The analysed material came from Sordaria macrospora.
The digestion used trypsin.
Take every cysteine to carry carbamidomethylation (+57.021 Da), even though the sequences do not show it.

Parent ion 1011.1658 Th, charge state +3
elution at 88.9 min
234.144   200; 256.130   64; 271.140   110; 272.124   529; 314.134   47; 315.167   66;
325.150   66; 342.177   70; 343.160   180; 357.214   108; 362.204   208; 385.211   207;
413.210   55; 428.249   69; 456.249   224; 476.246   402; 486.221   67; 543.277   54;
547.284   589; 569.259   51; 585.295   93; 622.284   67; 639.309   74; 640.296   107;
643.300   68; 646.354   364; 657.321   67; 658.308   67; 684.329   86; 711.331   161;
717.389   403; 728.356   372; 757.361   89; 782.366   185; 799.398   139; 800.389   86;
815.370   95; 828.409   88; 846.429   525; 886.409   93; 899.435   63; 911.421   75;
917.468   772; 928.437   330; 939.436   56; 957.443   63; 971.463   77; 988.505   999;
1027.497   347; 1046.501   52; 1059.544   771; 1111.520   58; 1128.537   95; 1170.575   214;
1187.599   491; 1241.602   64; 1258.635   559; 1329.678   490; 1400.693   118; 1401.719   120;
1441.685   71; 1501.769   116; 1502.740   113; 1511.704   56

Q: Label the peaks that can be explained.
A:
m/z 234.144: y2
m/z 362.204: y4
m/z 476.246: y5
m/z 547.284: y6
m/z 646.354: y7
m/z 717.389: y8
m/z 846.429: y9
m/z 917.468: y10
m/z 988.505: y11
m/z 1059.544: y12
m/z 1187.599: y13
m/z 1258.635: y14
m/z 1329.678: y15
m/z 1501.769: y17
m/z 272.124: b3
m/z 385.211: b4
m/z 456.249: b5
m/z 543.277: b6
m/z 657.321: b7
m/z 728.356: b8
m/z 799.398: b9
m/z 928.437: b10
m/z 1027.497: b11
m/z 315.167: y7-17^2
m/z 1170.575: y13-17
m/z 585.295: y13-18^2
m/z 1241.602: y14-17
m/z 639.309: b7-18
m/z 640.296: b7-17
m/z 711.331: b8-17
m/z 782.366: b9-17
m/z 911.421: b10-17
m/z 1111.520: b12-17
m/z 1441.685: b15-18
m/z 357.214: a4
m/z 428.249: a5
m/z 271.140: int AAQ
m/z 342.177: int AAAQ
m/z 343.160: int AAAE

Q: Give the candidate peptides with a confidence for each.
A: AAEIASNAAEVTTETATAAAQAAAEAVANGASK
Certainty: 99%

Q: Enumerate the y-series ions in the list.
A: y2, y4, y5, y6, y7, y8, y9, y10, y11, y12, y13, y14, y15 and y17.

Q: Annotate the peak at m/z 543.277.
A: The identity of the m/z 543.277 peak is b6: the first 6 residues (AAEIAS), charge 1+.